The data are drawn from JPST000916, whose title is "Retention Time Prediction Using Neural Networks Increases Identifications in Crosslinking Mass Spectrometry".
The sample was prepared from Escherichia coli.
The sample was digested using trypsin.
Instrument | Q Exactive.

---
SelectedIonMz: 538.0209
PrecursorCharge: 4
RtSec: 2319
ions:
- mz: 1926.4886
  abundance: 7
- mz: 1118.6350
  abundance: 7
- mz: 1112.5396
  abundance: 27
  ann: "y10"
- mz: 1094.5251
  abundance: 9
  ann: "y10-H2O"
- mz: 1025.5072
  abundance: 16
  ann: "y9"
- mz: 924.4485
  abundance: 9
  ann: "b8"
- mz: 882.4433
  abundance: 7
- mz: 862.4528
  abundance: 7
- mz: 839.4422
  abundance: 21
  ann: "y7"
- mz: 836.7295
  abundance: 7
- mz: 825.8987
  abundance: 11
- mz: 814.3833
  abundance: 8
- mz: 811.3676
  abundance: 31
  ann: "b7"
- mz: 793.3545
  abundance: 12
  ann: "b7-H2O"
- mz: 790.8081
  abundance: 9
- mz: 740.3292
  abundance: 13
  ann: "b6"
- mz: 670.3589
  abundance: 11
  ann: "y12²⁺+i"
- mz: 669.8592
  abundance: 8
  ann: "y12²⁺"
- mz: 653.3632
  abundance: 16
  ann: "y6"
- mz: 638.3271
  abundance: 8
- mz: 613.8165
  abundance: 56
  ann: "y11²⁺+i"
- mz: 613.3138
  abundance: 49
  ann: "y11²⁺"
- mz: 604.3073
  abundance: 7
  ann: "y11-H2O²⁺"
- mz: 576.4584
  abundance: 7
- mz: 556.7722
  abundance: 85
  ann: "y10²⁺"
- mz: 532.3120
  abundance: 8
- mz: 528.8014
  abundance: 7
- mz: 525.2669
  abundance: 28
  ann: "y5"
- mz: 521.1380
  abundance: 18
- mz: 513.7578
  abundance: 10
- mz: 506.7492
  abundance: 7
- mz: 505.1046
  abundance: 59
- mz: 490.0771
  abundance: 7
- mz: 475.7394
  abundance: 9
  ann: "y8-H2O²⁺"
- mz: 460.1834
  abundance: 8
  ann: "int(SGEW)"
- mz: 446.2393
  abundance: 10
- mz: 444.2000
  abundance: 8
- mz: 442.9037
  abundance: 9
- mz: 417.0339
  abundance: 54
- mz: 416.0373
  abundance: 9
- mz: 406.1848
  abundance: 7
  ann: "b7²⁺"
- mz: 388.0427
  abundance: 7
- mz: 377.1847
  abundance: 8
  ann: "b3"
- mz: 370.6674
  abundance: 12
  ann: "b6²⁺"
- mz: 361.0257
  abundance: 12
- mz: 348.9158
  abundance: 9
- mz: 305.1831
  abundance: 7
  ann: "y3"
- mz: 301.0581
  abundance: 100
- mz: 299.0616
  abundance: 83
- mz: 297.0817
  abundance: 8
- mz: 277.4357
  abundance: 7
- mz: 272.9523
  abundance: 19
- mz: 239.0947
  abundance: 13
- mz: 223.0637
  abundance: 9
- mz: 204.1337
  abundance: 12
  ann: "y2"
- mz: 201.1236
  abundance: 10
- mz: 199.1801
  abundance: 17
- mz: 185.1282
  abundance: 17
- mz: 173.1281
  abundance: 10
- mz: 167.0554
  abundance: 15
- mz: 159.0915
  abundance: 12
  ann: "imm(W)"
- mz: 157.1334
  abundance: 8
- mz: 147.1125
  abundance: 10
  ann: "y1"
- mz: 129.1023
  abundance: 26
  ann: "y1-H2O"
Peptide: M(ox)KTFSEAIISGEWKGYTGK
Probability: 99%
Close rivals: none
Calculated mass: 2148.0561 Da; Mass error: -0.8 ppm; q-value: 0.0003; Protein match: Glucose-6-phosphate isomerase (pgi, P0A6T2); Position in protein: 127-145; Taxon: Escherichia coli